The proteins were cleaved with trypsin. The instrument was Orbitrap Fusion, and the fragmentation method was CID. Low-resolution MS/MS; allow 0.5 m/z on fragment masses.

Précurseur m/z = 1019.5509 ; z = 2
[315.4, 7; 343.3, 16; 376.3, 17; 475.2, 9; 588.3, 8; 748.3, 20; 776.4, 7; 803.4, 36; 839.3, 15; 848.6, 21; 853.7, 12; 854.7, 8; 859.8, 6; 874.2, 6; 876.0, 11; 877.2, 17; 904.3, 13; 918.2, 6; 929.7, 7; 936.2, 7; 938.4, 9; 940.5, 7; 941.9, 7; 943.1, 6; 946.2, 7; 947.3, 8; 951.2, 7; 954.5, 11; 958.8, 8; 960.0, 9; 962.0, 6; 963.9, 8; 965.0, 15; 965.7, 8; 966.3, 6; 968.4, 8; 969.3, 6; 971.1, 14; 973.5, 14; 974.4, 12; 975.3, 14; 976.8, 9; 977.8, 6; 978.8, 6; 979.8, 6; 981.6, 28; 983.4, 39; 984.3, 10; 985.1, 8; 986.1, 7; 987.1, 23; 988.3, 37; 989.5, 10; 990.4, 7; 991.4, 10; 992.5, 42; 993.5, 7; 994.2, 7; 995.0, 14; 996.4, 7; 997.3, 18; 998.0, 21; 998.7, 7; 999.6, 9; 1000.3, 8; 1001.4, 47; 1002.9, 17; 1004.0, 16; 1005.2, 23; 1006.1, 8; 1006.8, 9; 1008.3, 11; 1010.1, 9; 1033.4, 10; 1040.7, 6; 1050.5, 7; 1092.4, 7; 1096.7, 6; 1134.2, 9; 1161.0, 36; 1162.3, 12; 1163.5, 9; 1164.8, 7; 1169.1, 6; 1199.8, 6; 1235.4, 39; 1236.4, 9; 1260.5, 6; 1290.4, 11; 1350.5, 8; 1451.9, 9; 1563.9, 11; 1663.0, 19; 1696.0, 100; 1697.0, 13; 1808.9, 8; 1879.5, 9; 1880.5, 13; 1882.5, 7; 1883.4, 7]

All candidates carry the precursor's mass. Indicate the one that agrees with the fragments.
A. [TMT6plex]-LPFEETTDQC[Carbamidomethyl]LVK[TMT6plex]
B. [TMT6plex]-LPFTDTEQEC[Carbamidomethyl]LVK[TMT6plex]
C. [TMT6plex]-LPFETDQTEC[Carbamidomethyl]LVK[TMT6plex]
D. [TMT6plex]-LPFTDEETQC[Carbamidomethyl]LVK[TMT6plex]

Final answer: B, [TMT6plex]-LPFTDTEQEC[Carbamidomethyl]LVK[TMT6plex].

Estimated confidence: 0.99
Peak annotations: 343.3 = b1; 376.3 = y1; 475.2 = y2; 588.3 = y3; 748.3 = y4; 803.4 = b5; 848.6 = y12 2+; 904.3 = b6; 1033.4 = b7; 1235.4 = y8; 1236.4 = y8 iso1; 1290.4 = b9; 1350.5 = y9; 1451.9 = y10; 1563.9 = b11; 1663.0 = b12; 1696.0 = y12; 1697.0 = y12 iso1